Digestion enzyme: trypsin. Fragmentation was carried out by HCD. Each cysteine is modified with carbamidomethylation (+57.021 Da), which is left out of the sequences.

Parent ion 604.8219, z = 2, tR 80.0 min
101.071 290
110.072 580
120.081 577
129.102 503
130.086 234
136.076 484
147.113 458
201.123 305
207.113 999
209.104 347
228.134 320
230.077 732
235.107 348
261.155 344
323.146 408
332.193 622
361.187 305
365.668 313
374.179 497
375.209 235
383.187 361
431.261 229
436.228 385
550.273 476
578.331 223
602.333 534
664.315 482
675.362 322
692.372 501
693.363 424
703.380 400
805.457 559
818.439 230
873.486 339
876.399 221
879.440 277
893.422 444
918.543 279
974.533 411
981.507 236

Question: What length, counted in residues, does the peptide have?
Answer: The peptide has 11 residues.

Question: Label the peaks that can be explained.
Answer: y1 +K 147.113; y5 602.333; y6 +T 703.380; y8 +GL 873.486; y9 +T 974.533; b2 +SF 235.107; y1-H2O 129.102; y1-NH3 130.086; a2 207.113; immonium Q 101.071; immonium F 120.081

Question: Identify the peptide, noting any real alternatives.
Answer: SFTGLTPQMVK
Assignment confidence: high, 99%